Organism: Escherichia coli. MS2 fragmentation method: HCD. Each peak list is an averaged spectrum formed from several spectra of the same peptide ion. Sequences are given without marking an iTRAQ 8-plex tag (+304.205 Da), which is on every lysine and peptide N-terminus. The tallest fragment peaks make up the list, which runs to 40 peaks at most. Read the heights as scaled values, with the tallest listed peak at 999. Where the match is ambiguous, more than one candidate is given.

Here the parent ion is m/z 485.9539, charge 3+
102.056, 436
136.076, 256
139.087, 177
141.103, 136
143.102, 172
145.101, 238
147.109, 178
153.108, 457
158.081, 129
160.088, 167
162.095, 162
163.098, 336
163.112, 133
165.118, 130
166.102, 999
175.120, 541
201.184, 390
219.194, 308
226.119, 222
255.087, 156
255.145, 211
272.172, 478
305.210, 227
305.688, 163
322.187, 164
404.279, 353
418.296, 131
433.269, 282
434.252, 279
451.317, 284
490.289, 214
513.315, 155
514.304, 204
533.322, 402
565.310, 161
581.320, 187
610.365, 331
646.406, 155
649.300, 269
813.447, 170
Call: VELEAPQLPR
Match probability: 0.99
Close rivals: -
Chemical formula: C58[13C]7H110N17[15N]O19
Calculated mass: 1454.8400 Da
Share of listed intensity explained: 33%
From protein: D-methionine-binding lipoprotein MetQ (metQ, P28635)
Organism: Escherichia coli
Order not shown by the fragments: E4-A5, Q7-L8
Annotated peaks: {"175.120": "y1", "272.172": "y2", "513.315": "y4", "610.365": "y5", "305.688": "y5++", "404.279": "b1", "533.322": "b2", "646.406": "b3", "255.145": "y2-NH3", "102.056": "imm(E)", "305.210": "intact tag"}